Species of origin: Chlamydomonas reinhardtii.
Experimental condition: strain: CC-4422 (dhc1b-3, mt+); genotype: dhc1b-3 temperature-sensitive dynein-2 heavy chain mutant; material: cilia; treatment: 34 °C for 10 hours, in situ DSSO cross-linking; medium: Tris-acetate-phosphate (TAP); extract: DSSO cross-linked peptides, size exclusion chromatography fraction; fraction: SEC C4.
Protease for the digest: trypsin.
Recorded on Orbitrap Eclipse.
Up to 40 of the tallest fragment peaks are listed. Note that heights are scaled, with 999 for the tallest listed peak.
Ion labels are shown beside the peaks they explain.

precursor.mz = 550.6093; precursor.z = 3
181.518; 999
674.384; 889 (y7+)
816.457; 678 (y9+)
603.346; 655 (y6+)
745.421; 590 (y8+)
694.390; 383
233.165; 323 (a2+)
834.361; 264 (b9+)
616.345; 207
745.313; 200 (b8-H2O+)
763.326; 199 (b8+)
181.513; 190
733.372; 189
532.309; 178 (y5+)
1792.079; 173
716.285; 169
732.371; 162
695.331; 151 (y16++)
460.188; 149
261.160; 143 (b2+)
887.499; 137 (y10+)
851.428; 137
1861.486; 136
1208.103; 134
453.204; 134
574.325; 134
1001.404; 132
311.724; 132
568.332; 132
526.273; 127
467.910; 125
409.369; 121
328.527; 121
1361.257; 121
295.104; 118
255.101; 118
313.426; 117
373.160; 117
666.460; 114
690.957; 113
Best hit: FLGGGDDTAAAAANGTLK, strong
Modified residues: none; Explained intensity: 47%; Bonds covered: 7 of 17; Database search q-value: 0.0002; From protein: Glutaredoxin domain-containing protein (CHLRE_12g513750v5, A0A2K3D3L4); Organism: Chlamydomonas reinhardtii; Measured neutral mass: 1648.806 Da; Residues the ladder does not order: F1-L2, G3-T8, N14-K18